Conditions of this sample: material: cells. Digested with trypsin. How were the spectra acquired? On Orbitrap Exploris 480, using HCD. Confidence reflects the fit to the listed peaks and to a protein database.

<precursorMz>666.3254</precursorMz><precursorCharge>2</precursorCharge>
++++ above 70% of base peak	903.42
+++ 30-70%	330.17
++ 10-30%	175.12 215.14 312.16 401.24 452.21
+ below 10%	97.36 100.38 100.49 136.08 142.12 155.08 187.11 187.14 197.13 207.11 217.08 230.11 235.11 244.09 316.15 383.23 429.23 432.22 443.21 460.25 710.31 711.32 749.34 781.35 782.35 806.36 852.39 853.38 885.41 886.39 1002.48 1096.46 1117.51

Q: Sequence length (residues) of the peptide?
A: 13 residues in total.

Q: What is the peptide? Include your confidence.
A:
1) LTDVPGSSDAVDR (prob. 99%)

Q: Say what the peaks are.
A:
155.08  int. PG
175.12  y1
187.14  a2
197.13  b2-H2O
215.14  b2
217.08  int. TD
312.16  b3-H2O
316.15  int. TDV
330.17  b3
401.24  a4
429.23  b4
443.21  y9-H2O^2
452.21  y9^2
460.25  y4
749.34  y7
806.36  y8
885.41  y9-H2O
886.39  y9-NH3
903.42  y9
1002.48  y10
1117.51  y11

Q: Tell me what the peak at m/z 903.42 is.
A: m/z 903.42 is due to y9, that is, the last 9 residues (PGSSDAVDR), charge 1+.

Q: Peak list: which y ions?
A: y1, y4, y7, y8, y9, y10 and y11.

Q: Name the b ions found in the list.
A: b2, b3 and b4.

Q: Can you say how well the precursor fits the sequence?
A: Error -0.2 ppm vs. calculated m/z 666.3255.